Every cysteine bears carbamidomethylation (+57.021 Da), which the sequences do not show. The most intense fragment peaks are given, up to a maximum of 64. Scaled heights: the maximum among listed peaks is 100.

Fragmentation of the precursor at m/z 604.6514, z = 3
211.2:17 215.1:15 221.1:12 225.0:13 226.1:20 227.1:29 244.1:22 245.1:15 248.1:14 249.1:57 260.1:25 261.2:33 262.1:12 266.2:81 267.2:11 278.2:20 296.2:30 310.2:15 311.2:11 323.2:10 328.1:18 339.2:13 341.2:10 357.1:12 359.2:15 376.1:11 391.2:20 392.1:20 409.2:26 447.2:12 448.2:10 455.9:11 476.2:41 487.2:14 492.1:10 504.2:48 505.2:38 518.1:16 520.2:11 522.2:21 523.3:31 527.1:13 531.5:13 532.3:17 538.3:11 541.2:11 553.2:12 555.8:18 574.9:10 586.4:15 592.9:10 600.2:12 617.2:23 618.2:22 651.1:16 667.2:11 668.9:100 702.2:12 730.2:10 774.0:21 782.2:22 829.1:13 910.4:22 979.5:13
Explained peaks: y(2) (260.1); y(3) (391.2); y(4) (538.3); y(5) (667.2); y(6) (782.2); y(7) (910.4); y(7)++ (455.9); y(9)++ (555.8); y(11)++ (668.9); y(13)++ (774.0); b(2) (266.2); b(4) (476.2); b(2)-H2O (248.1)
Sequences that fit:
#1 HQPIPETVKDEFMLK (99%)
PTMs: none
Share of listed intensity explained: 30%
Backbone bonds with an ion: 9 of 14
Organism: Bacillus subtilis
Observed mass: 1810.932 Da

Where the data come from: Origin (species): Bacillus subtilis subsp. subtilis NCIB 3610 = ATCC 6051 = DSM 10. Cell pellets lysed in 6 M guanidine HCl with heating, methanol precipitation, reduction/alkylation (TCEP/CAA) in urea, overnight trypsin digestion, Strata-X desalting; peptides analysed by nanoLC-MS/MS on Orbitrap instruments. Experimental condition: strain: NCIB 3610; material: pellicle biofilm cells; time: 28 h. The peptides result from digestion with trypsin. The fragments were produced by HCD. Fragment masses are of low resolution, good to about 0.5 m/z.